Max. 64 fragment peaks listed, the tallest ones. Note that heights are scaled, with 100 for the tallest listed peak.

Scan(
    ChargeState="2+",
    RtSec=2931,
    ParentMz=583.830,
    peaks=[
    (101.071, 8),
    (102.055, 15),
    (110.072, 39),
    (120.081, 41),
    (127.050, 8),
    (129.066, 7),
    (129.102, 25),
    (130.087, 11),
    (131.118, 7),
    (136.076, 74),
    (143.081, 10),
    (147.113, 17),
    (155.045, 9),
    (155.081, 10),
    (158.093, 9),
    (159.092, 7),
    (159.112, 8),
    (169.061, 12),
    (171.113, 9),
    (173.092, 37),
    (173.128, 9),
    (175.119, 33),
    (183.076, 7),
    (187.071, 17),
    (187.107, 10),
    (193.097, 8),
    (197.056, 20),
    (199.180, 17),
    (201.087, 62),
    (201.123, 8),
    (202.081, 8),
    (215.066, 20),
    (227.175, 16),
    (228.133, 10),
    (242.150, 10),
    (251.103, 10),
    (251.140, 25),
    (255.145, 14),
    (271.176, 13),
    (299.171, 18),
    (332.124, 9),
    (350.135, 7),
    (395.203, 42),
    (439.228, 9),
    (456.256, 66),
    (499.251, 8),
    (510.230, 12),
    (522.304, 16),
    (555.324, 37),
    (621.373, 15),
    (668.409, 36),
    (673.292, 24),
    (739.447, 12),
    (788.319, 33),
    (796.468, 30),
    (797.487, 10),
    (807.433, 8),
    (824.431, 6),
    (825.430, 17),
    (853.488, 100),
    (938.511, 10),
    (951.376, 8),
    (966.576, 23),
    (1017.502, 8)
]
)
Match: AEIGGAIVPSPR, 0.99
Mods: none; Elemental formula: C51H87N15O16; Share of listed intensity explained: 43%; Backbone bonds with an ion: 8 of 11; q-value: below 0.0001; Source protein: LD47970p (anon-WO0172774.58, Q9VTZ7); Observed mass: 1165.645 Da; Order taken from the database: A1-E2, P9-P11
Peaks accounted for: 102.06 -> imm E; 158.09 -> y1-NH3; 173.09 -> a2; 175.12 -> y1; 183.08 -> b2-H2O; 201.09 -> b2; 228.13 -> int IGG; 242.15 -> int GAI; 255.15 -> y2-NH3; 299.17 -> int IGGA; 439.23 -> y4-NH3; 456.26 -> y4; 499.25 -> b6; 555.32 -> y5; 668.41 -> y6; 739.45 -> y7; 796.47 -> y8; 853.49 -> y9; 966.58 -> y10

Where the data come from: The biological source of the sample is Drosophila melanogaster. Protease: trypsin. Fragmentation was carried out by HCD, with Q Exactive as the instrument.